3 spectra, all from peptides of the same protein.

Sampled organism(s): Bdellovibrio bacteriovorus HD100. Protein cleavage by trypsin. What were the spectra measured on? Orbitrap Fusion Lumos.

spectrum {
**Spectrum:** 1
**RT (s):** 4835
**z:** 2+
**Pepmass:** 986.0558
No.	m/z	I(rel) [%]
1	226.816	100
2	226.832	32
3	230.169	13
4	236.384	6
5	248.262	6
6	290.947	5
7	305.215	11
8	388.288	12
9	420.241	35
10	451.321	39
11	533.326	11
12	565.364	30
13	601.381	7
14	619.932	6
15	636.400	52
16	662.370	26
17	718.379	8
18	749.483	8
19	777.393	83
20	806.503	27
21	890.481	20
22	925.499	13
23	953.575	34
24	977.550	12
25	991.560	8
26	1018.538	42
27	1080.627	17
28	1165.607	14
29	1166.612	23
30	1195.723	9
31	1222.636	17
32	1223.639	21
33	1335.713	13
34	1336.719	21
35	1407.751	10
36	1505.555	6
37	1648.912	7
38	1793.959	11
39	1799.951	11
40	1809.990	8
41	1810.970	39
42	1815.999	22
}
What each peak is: {"451.321": "y1 +K[+304.2071]", "565.364": "y2 +N", "636.400": "y3 +A", "749.483": "y4 +I", "806.503": "y5 +G", "953.575": "y6 +F", "420.241": "b1 +[+304.2071]-D", "533.326": "b2 +L", "662.370": "b3 +E", "777.393": "b4 +D", "890.481": "b5 +L", "1018.538": "b6 +Q", "1165.607": "b7 +F", "1222.636": "b8 +G", "1335.713": "b9 +I", "977.550": "precursor-NH3++", "305.215": "whole tag", "1223.639": "b8 isotope", "1336.719": "b9 isotope"}
Likeliest peptide: [+304.2071]-DLEDLQFGIANK[+304.2071] (confident)

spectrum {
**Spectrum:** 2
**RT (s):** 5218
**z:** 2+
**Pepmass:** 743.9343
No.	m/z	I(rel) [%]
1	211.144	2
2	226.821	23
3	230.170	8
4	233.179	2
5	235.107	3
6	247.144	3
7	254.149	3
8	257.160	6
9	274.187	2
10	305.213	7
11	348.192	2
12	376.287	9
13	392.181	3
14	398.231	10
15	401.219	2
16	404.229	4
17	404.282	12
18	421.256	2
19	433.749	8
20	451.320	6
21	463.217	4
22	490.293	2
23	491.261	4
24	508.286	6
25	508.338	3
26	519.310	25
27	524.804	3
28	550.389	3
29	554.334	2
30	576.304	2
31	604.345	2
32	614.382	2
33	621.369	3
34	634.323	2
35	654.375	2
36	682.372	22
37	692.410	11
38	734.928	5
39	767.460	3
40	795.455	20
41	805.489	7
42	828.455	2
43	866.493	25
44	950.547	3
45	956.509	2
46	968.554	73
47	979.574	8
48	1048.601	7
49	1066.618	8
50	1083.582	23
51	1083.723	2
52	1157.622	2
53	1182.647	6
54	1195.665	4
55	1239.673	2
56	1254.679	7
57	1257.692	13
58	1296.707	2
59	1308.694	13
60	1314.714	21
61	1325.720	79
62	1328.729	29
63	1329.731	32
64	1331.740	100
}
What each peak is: {"274.187": "y2 +VR", "421.256": "y3 +F", "508.286": "y4 +S", "621.369": "y5 +L", "692.410": "y6 +A", "805.489": "y7 +I", "968.554": "y8 +Y", "1083.582": "y9 +D", "404.282": "b1 +[+304.2071]-V", "519.310": "b2 +D", "682.372": "b3 +Y", "795.455": "b4 +I", "866.493": "b5 +A", "979.574": "b6 +L", "1066.618": "b7 +S", "257.160": "y2-NH3", "404.229": "y3-NH3", "491.261": "y4-NH3", "604.345": "y5-NH3", "950.547": "y8-H2O", "1048.601": "b7-H2O", "1195.665": "b8-H2O", "376.287": "a1", "654.375": "a3", "767.460": "a4", "734.928": "precursor-H2O++", "235.107": "internal SF", "247.144": "internal FV", "348.192": "internal YIA", "392.181": "internal DYI", "463.217": "internal DYIA", "305.213": "whole tag"}
Likeliest peptide: [+304.2071]-VDYIALSFVR (confident)

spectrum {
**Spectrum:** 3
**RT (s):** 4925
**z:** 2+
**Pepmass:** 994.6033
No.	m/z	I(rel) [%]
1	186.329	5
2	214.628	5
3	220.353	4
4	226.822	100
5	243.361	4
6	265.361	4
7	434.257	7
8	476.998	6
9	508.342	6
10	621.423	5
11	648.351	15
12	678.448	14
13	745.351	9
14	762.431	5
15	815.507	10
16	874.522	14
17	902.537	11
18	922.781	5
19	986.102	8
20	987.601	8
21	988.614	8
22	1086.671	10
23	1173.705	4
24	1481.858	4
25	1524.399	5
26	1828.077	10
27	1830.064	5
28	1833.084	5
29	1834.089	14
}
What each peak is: {"508.342": "y2 +GK[+304.2071]", "621.423": "y3 +L", "678.448": "y4 +G", "815.507": "y5 +H", "902.537": "y6 +S", "434.257": "b1 +[+304.2071]-E", "648.351": "b3 +VD", "874.522": "b5 +LL", "987.601": "b6 +L", "1086.671": "b7 +V", "1173.705": "b8 +S", "986.102": "precursor-NH3++"}
Likeliest peptide: [+304.2071]-EVDLLLVSHGLGK[+304.2071] (confident)

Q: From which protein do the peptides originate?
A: Pyruvate kinase (pykA, Q6MLB5).

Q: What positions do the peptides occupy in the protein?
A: DLEDLQFGIANK (175-186), VDYIALSFVR (187-196), EVDLLLVSHGLGK (432-444).

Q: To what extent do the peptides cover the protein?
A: Sequence coverage is 7% (35 of 495 residues).